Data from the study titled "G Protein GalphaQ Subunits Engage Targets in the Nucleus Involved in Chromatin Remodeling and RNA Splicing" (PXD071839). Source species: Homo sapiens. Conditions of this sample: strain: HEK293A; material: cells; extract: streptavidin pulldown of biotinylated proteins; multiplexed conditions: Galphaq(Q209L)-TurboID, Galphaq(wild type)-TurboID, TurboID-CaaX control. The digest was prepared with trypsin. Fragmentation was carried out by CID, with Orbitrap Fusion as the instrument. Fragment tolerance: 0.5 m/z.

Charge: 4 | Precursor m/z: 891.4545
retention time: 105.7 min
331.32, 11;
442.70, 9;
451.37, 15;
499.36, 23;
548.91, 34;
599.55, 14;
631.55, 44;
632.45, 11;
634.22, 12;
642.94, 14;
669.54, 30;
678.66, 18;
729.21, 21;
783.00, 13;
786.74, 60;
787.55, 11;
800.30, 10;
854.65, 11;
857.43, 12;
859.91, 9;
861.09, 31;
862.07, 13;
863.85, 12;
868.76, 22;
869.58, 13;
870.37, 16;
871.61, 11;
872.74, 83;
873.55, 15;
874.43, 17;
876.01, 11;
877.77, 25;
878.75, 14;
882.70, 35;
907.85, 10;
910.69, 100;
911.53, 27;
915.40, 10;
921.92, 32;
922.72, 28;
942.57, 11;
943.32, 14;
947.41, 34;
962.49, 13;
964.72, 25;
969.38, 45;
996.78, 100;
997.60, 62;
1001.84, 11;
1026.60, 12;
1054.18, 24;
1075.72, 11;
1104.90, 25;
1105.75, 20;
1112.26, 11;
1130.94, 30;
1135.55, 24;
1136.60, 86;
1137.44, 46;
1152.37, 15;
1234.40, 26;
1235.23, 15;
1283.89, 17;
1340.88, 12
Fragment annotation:
y2 331.32
b2^2 442.70
b3^2 or y4-H2O 499.36
b4^2 548.91
b5^2 599.55
y11^2 631.55
b6^2 642.94
b7^2 678.66
b8^2 729.21
b9^2 786.74
y15^2 861.09
b11^2 872.74
y16^2 910.69
b12^2 921.92
y18^2 996.78
y19^2 1054.18
y20^2 1104.90
y23^2 1234.40
y24^2 1283.89
Candidate: [TMTpro]-K[TMTpro]FLVTSATN[Deamidated]GDVPC[Carbamidomethyl]SDTTGIQEDADRR
Chance of being right: 0.95
Elemental formula: C137[13C]14H246N38[15N]4O54S | Calculated monoisotopic mass: 3561.7866 Da | Explained intensity: 43% | Cleavages seen: 12 of 26 | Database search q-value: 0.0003 | Source protein: Kinase D-interacting substrate of 220 kDa (KIDINS220, Q9ULH0) | Location: 854-880 | Organism: Homo sapiens | Residues whose order the peaks leave open: K1-F2, G10-D11, P13-D16, T17-D25